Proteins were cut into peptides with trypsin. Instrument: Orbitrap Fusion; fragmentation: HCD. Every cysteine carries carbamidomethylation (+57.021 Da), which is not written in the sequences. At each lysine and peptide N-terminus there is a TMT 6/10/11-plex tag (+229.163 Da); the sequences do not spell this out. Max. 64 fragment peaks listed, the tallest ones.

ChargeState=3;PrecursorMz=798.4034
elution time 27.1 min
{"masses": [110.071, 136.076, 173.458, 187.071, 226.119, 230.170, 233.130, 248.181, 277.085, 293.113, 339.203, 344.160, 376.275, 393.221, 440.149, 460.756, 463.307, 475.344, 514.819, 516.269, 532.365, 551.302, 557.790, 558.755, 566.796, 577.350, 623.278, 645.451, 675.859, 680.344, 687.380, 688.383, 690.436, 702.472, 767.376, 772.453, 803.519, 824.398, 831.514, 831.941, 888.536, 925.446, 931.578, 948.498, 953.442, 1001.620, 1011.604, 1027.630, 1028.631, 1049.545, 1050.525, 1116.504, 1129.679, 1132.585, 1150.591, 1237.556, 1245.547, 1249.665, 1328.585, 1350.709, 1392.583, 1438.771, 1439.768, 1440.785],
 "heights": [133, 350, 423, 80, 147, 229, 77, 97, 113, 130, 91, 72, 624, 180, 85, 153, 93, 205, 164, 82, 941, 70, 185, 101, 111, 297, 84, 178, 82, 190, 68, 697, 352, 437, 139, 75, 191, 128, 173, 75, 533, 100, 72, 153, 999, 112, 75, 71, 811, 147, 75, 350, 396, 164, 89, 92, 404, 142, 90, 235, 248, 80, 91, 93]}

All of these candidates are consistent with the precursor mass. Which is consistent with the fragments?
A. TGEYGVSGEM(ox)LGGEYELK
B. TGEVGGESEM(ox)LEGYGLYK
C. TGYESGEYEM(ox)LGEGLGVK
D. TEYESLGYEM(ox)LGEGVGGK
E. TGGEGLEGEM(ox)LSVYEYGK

Option C: TGYESGEYEM(ox)LGEGLGVK.

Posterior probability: 99%
Annotation: Y immonium = 136.076, internal GE = 187.071, whole tag = 230.170, internal EM(ox) = 277.085, internal YE = 293.113, y(1) = 376.275, internal YEM(ox) = 440.149, y(2) = 475.344, y(3) = 532.365, b(3) = 551.302, y(4) = 645.451, b(4) = 680.344, y(5) = 702.472, b(5) = 767.376, b(6) = 824.398, y(6) = 831.514, y(7) = 888.536, a(7) = 925.446, b(7) = 953.442, y(8) = 1001.620, b(8) = 1116.504, b(9) = 1245.547, b(10)-CH4SO = 1328.585, b(10) = 1392.583